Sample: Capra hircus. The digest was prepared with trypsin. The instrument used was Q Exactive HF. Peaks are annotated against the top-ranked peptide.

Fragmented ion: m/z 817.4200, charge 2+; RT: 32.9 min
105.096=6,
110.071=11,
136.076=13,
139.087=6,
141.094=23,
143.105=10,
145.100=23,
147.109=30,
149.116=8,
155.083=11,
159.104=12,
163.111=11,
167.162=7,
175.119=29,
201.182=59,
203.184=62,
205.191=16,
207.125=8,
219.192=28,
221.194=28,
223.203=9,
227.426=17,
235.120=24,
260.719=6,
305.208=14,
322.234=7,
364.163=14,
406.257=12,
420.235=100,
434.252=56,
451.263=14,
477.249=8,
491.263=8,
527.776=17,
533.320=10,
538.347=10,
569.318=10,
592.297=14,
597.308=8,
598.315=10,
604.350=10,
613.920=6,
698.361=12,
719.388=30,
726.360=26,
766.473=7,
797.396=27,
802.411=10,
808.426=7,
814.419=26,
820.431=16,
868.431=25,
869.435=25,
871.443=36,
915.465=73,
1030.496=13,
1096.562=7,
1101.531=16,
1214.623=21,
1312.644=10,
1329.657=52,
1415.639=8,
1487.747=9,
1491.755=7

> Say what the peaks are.
175.12 y1; 451.26 y3; 814.42 y6; 915.47 y7; 1030.50 y8; 1101.53 y9; 1214.62 y10; 420.24 b1; 533.32 b2; 604.35 b3; 719.39 b4; 820.43 b5; 527.78 b7^2; 592.30 b8^2; 797.40 y6-17; 802.41 b5-18; 808.43 precursor-18^2; 364.16 internal-PHE; 110.07 imm. H; 136.08 imm. Y

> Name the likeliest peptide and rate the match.
1) [iTRAQ8plex]-DIAN[Deamidated]TPHELYR: 99%

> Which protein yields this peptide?
Collagen alpha-2(VI) chain (COL6A2, A0A8C2NYL9), residues 211 to 221.

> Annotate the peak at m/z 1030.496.
m/z 1030.496 corresponds to y8, i.e. the last 8 residues (NTPHELYR), charge 1+.

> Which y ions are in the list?
y1, y3, y6, y7, y8, y9 and y10.

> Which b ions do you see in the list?
b1, b2, b3, b4, b5, b7 and b8.